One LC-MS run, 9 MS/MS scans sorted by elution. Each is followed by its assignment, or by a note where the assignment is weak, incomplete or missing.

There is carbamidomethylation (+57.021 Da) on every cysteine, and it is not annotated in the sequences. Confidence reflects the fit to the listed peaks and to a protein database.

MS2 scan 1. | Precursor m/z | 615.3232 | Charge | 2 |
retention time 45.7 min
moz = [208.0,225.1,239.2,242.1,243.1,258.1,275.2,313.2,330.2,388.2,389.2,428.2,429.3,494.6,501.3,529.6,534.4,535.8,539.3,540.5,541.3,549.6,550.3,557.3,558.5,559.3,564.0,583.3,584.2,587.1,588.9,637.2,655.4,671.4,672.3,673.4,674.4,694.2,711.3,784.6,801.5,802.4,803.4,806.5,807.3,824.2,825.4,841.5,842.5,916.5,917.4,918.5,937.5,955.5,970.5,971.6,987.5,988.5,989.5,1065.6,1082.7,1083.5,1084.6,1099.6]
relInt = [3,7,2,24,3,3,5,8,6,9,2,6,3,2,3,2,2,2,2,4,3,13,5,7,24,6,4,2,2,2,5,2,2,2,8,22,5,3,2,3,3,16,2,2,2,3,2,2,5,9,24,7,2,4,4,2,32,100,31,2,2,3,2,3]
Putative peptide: LQADEN(+0.98)GILQK
Estimated probability: 0.95
PTMs: deamidation on N6; Precursor error: +1.6 ppm; Backbone bonds with an ion: 9 of 10
Fragment assignments:
  225.1 b2-NH3
  242.1 b2
  258.1 y2-NH3
  275.2 y2
  313.2 b3
  388.2 y3
  389.2 y3 isotope
  428.2 b4
  501.3 y4
  539.3 b5-H2O
  541.3 y5-NH3
  557.3 b5
  558.5 y5
  559.3 y5 isotope
  672.3 b6
  673.4 y6
  674.4 y6 isotope
  711.3 b7-H2O
  802.4 y7
  803.4 y7 isotope
  842.5 b8
  917.4 y8
  918.5 y8 isotope
  955.5 b9
  970.5 y9-H2O
  988.5 y9
  989.5 y9 isotope
  1083.5 b10
  1084.6 b10 isotope
  1099.6 y10-NH3

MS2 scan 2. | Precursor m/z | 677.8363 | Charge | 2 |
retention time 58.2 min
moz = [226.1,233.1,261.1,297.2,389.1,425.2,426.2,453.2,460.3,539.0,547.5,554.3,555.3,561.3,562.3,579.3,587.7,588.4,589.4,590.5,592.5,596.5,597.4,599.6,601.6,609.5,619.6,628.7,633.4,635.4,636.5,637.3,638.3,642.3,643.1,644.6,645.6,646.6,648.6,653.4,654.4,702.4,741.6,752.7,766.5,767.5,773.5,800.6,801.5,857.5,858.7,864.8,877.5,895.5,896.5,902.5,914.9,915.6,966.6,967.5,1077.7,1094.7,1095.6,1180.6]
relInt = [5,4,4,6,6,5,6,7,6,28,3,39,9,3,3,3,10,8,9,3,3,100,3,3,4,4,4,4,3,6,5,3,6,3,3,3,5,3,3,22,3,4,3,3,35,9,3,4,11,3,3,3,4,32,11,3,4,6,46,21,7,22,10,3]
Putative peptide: YPQAELVTYDR
Estimated probability: 0.99
PTMs: none; Precursor error: +1.2 ppm; Backbone bonds with an ion: 9 of 10
Fragment assignments:
  261.1 b2
  453.2 y3
  460.3 b4
  539.0 y9-H2O^2+
  554.3 y4
  555.3 y4 isotope
  561.3 a5
  589.4 b5
  590.5 b5 isotope
  596.5 y10^2+
  635.4 y5-H2O
  653.4 y5
  654.4 y5 isotope
  702.4 b6
  766.5 y6
  767.5 y6 isotope
  773.5 a7
  801.5 b7
  877.5 y7-H2O
  895.5 y7
  896.5 y7 isotope
  902.5 b8
  966.6 y8
  967.5 y8 isotope
  1094.7 y9
  1095.6 y9 isotope
  1180.6 b10

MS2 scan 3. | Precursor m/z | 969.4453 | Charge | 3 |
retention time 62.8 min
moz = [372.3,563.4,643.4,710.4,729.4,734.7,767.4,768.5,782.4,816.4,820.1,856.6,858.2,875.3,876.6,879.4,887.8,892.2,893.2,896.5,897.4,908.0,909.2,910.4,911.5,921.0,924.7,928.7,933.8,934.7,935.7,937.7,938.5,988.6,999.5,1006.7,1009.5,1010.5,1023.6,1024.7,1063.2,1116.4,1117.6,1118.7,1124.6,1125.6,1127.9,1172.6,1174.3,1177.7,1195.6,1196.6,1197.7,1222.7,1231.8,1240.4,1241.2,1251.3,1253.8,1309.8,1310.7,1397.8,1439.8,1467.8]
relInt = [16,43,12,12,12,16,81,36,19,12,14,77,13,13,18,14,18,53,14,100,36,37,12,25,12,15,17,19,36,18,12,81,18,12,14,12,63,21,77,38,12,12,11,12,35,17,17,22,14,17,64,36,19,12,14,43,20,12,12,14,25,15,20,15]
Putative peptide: VAEQPQEQITANEASGN(+0.98)EIEGFSNSQK
Estimated probability: 0.60
Next best: VAEQPQEQITAN(+0.98)EASGNEIEGFSNSQK (prob. 0.30)
These differ only in where the modification sits.
Fragment assignments for the first candidate:
  563.4 y5
  710.4 y6
  734.7 y14^2+
  767.4 y7
  768.5 y7 isotope
  782.4 b7
  856.6 y16^2+
  879.4 y8-NH3
  892.2 y17^2+
  896.5 y8
  897.4 y8 isotope
  910.4 b8
  911.5 b8 isotope
  1009.5 y9
  1010.5 y9 isotope
  1023.6 b9
  1024.7 b9 isotope
  1063.2 y20^2+
  1118.7 y21-H2O^2+
  1124.6 b10
  1125.6 b10 isotope
  1127.9 y21^2+
  1172.6 b22^2+
  1177.7 b11-H2O
  1195.6 b11
  1196.6 b11 isotope
  1240.4 y23^2+
  1309.8 b12
  1310.7 y12
  1397.8 y13

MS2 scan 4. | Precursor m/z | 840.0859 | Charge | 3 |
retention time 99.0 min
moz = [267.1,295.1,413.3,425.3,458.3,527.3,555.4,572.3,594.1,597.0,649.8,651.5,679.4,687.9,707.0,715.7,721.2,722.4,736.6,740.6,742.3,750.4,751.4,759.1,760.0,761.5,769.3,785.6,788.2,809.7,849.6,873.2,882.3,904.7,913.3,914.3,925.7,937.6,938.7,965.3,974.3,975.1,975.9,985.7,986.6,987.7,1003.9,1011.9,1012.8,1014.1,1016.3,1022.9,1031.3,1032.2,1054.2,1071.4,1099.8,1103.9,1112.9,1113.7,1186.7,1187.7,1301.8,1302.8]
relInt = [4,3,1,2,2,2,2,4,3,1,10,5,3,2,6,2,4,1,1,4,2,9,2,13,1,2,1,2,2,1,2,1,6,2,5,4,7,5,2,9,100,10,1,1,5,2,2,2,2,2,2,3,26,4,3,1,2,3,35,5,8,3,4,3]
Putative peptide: FFYNPSVFSQN(+0.98)SIHVASFLGQK
Estimated probability: 0.90
PTMs: deamidation on N11; Precursor error: +1.2 ppm; Backbone bonds with an ion: 13 of 21
Fragment assignments:
  267.1 a2
  295.1 b2
  572.3 b4
  594.1 y11^2+
  649.8 y18^3+
  679.4 y6
  687.9 y19^3+
  715.7 y13^2+
  750.4 y7
  751.4 y7 isotope
  759.1 y14^2+
  849.6 y8
  882.3 y16^2+
  925.7 y17^2+
  965.3 y18-H2O^2+
  974.3 y18^2+
  986.6 y9
  987.7 y9 isotope
  1031.3 y19^2+
  1112.9 y20^2+
  1186.7 y11 or b21^2+
  1301.8 y12
  1302.8 y12 isotope

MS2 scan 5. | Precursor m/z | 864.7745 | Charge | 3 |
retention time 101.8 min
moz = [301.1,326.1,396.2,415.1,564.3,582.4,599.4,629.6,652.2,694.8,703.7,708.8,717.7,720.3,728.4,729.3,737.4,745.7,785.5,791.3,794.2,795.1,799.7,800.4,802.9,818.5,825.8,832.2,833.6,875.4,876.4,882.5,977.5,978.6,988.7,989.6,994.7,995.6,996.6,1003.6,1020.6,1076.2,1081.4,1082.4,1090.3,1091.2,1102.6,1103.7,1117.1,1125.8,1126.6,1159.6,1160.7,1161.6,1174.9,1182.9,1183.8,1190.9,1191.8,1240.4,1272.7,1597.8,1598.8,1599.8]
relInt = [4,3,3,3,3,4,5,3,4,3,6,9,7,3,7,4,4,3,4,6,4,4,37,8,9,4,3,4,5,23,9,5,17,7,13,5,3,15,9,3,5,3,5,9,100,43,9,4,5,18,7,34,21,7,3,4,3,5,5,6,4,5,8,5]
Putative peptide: LNNAPEN(+0.98)KLPNNLGNIFEFSFAK
Estimated probability: 0.40
Next best: LNN(+0.98)APENKLPNNLGNIFEFSFAK (prob. 0.35); LN(+0.98)NAPENKLPNNLGNIFEFSFAK (prob. 0.20)
These differ only in where the modification sits.
Fragment assignments for the first candidate:
  396.2 b4-NH3
  582.4 y5-NH3
  599.4 y5
  708.8 b13-H2O^2+ or b13-NH3^2+
  728.4 y6
  729.3 y6 isotope
  799.7 y14^2+
  802.9 b15^2+
  875.4 y7
  876.4 y7 isotope
  882.5 b8
  977.5 y17^2+ or b9-H2O
  988.7 y8 or b18-H2O^2+
  995.6 b9
  996.6 b9 isotope
  1082.4 y19-NH3^2+
  1090.3 y19^2+
  1102.6 y9
  1103.7 y9 isotope
  1117.1 y20-H2O^2+
  1125.8 y20^2+
  1159.6 y10
  1160.7 y10 isotope
  1240.4 y22^2+
  1272.7 y11
  1597.8 y14

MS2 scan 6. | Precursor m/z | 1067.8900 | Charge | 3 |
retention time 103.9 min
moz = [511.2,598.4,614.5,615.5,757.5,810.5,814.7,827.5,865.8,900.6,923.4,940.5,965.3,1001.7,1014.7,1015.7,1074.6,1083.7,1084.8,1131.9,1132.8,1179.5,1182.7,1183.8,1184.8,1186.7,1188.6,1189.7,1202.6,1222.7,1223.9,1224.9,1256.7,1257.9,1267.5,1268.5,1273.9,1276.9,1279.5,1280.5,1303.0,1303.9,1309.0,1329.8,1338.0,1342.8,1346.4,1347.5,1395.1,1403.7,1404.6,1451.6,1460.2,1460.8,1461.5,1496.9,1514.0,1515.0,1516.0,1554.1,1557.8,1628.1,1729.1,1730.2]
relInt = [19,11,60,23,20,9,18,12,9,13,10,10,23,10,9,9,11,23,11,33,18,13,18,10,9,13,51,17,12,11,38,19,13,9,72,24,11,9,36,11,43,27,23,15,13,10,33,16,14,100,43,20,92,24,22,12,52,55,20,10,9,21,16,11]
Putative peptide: PWLNSASALDFASLTNPSFVNQNIPEIKK
Estimated probability: 0.99
PTMs: none; Precursor error: -0.8 ppm; Backbone bonds with an ion: 18 of 28
Fragment assignments:
  511.2 b4
  598.4 b5
  614.5 y5
  615.5 y5 isotope
  757.5 y13^2+
  810.5 b8-NH3 or y22-H2O^3+
  814.7 y14^2+
  827.5 b8
  940.5 b9
  965.3 y17^2+
  1001.7 b19-H2O^2+
  1074.6 y19^2+
  1083.7 y9
  1084.8 y9 isotope
  1131.9 y20^2+
  1182.7 y10
  1183.8 y10 isotope
  1188.6 y21^2+
  1202.6 b11
  1223.9 y22^2+
  1256.7 b12-NH3
  1267.5 y23^2+
  1273.9 b12
  1303.0 y24^2+
  1329.8 y11
  1342.8 b13-H2O
  1346.4 y25^2+
  1403.7 y26^2+
  1460.2 y27^2+
  1496.9 y13-NH3
  1514.0 y13
  1515.0 y13 isotope
  1628.1 y14
  1729.1 y15
  1730.2 y15 isotope

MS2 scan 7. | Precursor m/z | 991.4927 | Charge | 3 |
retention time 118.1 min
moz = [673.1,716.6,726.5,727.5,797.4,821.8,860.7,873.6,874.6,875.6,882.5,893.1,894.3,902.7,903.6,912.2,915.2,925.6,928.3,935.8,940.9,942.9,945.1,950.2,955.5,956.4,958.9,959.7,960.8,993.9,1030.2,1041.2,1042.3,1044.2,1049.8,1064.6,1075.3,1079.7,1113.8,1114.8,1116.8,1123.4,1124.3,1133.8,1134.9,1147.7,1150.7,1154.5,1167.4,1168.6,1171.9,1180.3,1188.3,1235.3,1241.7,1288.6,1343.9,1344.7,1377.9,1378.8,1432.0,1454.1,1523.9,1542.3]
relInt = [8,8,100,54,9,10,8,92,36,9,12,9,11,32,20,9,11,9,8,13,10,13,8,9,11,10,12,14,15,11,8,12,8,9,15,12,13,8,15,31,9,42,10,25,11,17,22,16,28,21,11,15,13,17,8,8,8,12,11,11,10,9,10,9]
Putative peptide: WYENTEEN(+0.98)TPIYSPIFLFPVQINR with an M+1 precursor
Estimated probability: 0.35
Next best: WYEN(+0.98)TEENTPIYSPIFLFPVQINR with an M+1 precursor (prob. 0.25); WYENTEENTPIYSPIFLFPVQIN(+0.98)R with an M+1 precursor (prob. 0.10); other (prob. 0.30)
Fragment assignments for the first candidate:
  726.5 y6
  727.5 y6 isotope
  873.6 y7
  874.6 y7 isotope
  902.7 y15^2+
  993.9 b16^2+
  1075.3 y18^2+
  1114.8 b18-H2O^2+
  1123.4 b18^2+
  1133.8 y9
  1134.9 y9 isotope
  1343.9 y11
  1378.8 b11

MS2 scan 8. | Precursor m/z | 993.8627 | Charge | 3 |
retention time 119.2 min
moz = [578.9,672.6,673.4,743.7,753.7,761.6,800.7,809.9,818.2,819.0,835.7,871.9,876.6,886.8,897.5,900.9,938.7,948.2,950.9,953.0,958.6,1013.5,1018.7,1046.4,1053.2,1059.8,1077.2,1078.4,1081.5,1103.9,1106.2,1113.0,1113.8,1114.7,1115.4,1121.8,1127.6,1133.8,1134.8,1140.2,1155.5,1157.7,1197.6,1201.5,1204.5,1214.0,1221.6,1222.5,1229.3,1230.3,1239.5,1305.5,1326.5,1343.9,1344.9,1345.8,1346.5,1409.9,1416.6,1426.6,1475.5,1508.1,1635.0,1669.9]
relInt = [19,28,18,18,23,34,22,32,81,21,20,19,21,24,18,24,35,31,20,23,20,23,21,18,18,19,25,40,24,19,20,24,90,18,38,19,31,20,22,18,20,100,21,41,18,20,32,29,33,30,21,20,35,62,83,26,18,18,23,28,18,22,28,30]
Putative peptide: ITHFNFGQIGIENYPIEQLNEFLIK with an M+2 precursor
Estimated probability: 0.60
Next best: other (prob. 0.40)
Fragment assignments:
  672.6 y11^2+
  818.2 b14^2+
  876.6 y7
  1081.5 y18^2+
  1115.4 b10
  1133.8 y9
  1343.9 y11
  1416.6 b24^2+
  1635.0 b14

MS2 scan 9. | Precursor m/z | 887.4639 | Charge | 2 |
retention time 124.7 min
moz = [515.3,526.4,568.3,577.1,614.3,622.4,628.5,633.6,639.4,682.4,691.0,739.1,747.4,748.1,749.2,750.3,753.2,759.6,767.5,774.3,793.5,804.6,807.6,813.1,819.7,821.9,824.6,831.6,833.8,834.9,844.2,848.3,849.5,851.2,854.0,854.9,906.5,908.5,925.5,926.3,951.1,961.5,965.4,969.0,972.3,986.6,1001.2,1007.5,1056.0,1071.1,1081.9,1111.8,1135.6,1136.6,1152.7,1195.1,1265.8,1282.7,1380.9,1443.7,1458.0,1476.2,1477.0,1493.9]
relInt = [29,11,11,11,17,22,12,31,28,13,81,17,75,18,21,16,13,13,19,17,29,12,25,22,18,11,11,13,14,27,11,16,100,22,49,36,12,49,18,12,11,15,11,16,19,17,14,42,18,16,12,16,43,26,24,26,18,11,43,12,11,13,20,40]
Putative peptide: IALNNIGAVTNALDLMM
Estimated probability: 0.99
PTMs: none; Precursor error: -1.8 ppm; Backbone bonds with an ion: 9 of 16
Fragment assignments:
  526.4 b5
  622.4 y5
  639.4 b6
  767.5 b8
  807.6 y7
  849.5 b9-NH3
  908.5 y8
  1007.5 y9
  1135.6 y11
  1136.6 y11 isotope
  1152.7 b12
  1265.8 b13
  1380.9 b14
  1477.0 b15-NH3 or y14
  1493.9 b15

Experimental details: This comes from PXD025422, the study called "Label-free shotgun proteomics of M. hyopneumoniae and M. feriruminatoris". The study's record names Mesomycoplasma hyopneumoniae 232 and Mycoplasma feriruminatoris. Conditions of this sample: strain: 232; material: cells; medium: Hayflick medium without glucose with 0.5% sodium pyruvate; time: 48 h growth. The sample was digested using trypsin. Mass spectrometer LTQ Orbitrap Velos, fragmentation CID. Fragment masses are of low resolution, good to about 0.5 m/z.